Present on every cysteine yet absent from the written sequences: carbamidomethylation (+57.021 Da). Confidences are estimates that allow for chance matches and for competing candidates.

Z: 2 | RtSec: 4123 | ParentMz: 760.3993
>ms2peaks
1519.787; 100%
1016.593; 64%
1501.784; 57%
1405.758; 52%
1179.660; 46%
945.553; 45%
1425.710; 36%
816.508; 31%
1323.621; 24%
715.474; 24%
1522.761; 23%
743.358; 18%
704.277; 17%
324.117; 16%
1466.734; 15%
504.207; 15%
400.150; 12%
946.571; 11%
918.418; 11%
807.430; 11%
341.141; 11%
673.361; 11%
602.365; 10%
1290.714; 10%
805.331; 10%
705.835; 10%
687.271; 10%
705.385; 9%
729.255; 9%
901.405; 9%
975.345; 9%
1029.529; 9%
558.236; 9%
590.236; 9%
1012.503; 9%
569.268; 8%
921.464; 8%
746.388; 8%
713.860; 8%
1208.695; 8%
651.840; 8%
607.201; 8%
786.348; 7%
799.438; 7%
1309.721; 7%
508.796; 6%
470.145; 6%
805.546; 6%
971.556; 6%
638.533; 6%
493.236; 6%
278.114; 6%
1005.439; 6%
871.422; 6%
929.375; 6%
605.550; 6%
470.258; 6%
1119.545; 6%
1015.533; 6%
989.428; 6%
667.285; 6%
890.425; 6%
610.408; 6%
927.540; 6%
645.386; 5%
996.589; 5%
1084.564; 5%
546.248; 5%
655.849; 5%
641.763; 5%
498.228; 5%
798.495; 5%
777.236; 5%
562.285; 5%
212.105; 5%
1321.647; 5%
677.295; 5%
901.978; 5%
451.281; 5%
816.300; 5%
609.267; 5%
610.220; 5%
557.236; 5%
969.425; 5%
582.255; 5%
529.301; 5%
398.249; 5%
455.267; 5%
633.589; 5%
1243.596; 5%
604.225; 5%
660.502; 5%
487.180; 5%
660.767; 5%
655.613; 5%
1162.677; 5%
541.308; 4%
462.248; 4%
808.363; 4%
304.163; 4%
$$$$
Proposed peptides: {"NPEYAETLSLLAAK": "99%"}
Mods: none; Chemical formula: C68H110N16O23; Precursor mass error: -5.9 ppm; Backbone bonds with an ion: 9 of 13; Observed mass: 1518.784 Da; Residues the ladder does not order: L10-K14
Ion assignments: b2 at 212.105; b3-NH3 at 324.117; b3 at 341.141; b4-NH3 at 487.180; b4 at 504.207; y10++ at 508.796; b5-H2O at 557.236; b6-NH3 at 687.271; b6 at 704.277; y7 at 715.474; y8-H2O at 798.495; b7 at 805.331; y8 at 816.508; a8 at 890.425; b8-NH3 at 901.405; b8 at 918.418; y9-H2O at 927.540; y9 at 945.553; b9 at 1005.439; y10 at 1016.593; y11 at 1179.660; y12-H2O at 1290.714; y13 at 1405.758; prec at 1519.787

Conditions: Peptides were produced with trypsin as the protease. Source instrument: timsTOF Pro.